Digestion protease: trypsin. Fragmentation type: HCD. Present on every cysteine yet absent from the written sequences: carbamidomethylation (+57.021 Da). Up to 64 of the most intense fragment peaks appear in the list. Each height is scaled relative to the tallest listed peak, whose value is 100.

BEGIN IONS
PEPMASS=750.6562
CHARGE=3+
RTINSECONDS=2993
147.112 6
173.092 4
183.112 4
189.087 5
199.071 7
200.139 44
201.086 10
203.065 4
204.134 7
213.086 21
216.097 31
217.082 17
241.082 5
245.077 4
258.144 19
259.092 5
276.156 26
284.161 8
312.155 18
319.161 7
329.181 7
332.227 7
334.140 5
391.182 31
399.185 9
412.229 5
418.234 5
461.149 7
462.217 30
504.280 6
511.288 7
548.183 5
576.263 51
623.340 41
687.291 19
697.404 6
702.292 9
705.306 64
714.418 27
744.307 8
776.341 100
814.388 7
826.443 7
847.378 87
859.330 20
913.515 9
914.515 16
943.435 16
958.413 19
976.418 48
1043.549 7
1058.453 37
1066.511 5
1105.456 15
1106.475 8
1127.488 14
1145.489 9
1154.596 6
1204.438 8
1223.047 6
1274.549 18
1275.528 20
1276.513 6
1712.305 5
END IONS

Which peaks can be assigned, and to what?
y7 776.341, y8 847.378, y6 705.306, y5 576.263, y9 976.418, b2 200.139, b10 1058.453, y3 391.182, y4 462.217, y2 276.156, internal-PD 213.086, y2-H2O 258.144, y9-H2O 958.413, y6-H2O 687.291, internal-PDV 312.155, b12 1274.549, internal-SE 217.082, b9 943.435, y10 1105.456, b11-H2O 1127.488, internal-EA 201.086, b8-NH3(2+) 399.185, b13(2+) 702.292, b11 1145.489, internal-SEED 461.149, b5 511.288, internal-SE-H2O 199.071, b8 814.388, y1 147.112, internal-EE 259.092, internal-SE-CO 189.087, internal-EE-H2O 241.082, b2-NH3 183.112, internal-DS 203.065, internal-EA-CO 173.092, internal-ED 245.077

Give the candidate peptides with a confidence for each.
AKPDVSSEEDSEEAAENADEK, probability 0.99

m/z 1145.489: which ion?
Assignment for m/z 1145.489: b11, i.e. the first 11 residues (AKPDVSSEEDS), charge 1+.